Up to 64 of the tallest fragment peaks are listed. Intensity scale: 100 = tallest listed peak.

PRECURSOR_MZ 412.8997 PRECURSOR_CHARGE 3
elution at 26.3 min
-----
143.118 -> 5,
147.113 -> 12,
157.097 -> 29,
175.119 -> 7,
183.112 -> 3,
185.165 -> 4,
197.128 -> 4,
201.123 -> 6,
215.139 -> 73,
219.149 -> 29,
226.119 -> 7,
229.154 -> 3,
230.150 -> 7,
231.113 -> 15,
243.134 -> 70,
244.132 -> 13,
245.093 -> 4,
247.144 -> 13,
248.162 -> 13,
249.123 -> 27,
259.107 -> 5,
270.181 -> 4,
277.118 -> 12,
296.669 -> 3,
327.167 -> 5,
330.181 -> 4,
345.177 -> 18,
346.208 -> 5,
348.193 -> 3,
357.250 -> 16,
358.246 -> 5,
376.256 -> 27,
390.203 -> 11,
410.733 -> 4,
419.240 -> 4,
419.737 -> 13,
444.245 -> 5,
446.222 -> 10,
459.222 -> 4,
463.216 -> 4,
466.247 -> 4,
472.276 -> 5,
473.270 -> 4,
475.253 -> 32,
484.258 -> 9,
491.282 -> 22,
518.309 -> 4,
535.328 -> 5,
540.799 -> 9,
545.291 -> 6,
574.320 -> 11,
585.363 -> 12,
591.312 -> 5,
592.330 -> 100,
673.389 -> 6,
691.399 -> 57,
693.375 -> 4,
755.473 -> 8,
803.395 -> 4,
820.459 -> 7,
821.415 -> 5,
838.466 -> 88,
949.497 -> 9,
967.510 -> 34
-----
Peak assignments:
  147.113 y1 +K
  248.162 y2 +T
  376.256 y3 +K
  491.282 y4 +D
  592.330 y5 +T
  296.669 y5++
  691.399 y6 +V
  838.466 y7 +F
  419.737 y7++
  967.510 y8 +E
  484.258 y8++
  540.799 y9++ +I
  157.097 b2 +GV
  270.181 b3 +I
  230.150 y2-H2O
  358.246 y3-H2O
  473.270 y4-H2O
  574.320 y5-H2O
  673.389 y6-H2O
  820.459 y7-H2O
  410.733 y7-H2O++
  949.497 y8-H2O
  475.253 y8-H2O++
  183.112 int(VT-H2O)
  201.123 int(VT)
  215.139 int(IE-CO)
  219.149 int(FV-CO)
  243.134 int(IE)
  244.132 int(DK)
  247.144 int(FV)
  249.123 int(EF-CO)
  259.107 int(EF-H2O)
  277.118 int(EF)
  327.167 int(TDK-H2O)
  330.181 int(FVT-H2O)
  345.177 int(TDK)
  348.193 int(FVT)
  390.203 int(IEF)
  444.245 int(VTDK)
  446.222 int(TDKT)
  463.216 int(FVTD)
Likeliest peptide: GVIEFVTDKTK
Est. probability: 0.99
Elemental formula: C56H93N13O18
Theoretical neutral mass: 1235.6762 Da
Precursor mass error: +0.9 ppm
Share of listed intensity explained: 85%
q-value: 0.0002
Stretches of unproven order: G1-V2

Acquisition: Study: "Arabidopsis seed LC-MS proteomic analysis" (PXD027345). Species of origin: Arabidopsis thaliana. Recorded for this sample: strain: Columbia-0; material: germinating seeds; genotype: wild type; extract: total protein, chloroform/methanol precipitation, tryptic digest. Protease used: trypsin. Mass spectrometer Q Exactive HF, fragmentation HCD.